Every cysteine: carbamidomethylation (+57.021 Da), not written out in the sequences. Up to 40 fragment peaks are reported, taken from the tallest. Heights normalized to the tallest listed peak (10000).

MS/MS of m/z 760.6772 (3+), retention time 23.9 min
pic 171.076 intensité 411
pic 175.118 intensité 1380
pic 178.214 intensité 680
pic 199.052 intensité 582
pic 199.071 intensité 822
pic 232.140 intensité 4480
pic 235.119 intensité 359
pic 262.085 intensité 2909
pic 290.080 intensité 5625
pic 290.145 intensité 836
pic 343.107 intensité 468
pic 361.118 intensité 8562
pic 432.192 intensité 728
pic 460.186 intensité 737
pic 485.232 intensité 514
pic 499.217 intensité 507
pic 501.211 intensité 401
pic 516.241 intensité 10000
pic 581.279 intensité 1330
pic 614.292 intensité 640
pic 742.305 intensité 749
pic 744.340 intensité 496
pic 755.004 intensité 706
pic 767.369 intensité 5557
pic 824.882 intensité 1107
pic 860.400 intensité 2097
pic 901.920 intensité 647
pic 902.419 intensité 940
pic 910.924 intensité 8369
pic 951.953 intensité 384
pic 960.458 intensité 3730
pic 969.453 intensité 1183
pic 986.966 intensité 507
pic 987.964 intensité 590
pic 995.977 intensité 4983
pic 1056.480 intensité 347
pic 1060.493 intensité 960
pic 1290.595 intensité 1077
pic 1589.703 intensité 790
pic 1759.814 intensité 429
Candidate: CEAVTADSRPHSPQYPHDGR, 99%
Modified residues: only the fixed ones | Theoretical neutral mass: 2279.0138 Da | Backbone bonds with an ion: 14 of 19 | Source protein: 5,6-dihydroxyindole-2-carboxylic acid oxidase (TYRP1, P17643) | Observed mass: 2279.010 Da
Annotated peaks: 361.118 (b3), 910.924 (y16^2+), 290.080 (b2), 767.369 (y13^2+), 995.977 (y18^2+), 232.140 (y2), 960.458 (y17^2+), 262.085 (a2), 860.400 (y15^2+), 175.118 (y1), 581.279 (y5), 969.453 (y8), 824.882 (y14^2+), 1290.595 (y11), 1060.493 (y19^2+), 902.419 (y16-NH3^2+), 460.186 (b4), 432.192 (a4), 755.004 (prec-NH3^3+), 901.920 (y16-H2O^2+), 485.232 (y8^2+), 986.966 (y18-H2O^2+), 744.340 (y6), 343.107 (b3-H2O), 951.953 (y17-NH3^2+), 235.119 (int(PH)), 1056.480 (y9)

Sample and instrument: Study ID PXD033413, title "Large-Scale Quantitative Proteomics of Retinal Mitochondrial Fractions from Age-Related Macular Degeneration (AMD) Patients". Species: Homo sapiens. The digest was prepared with trypsin. Acquisition was done on Orbitrap Fusion Lumos.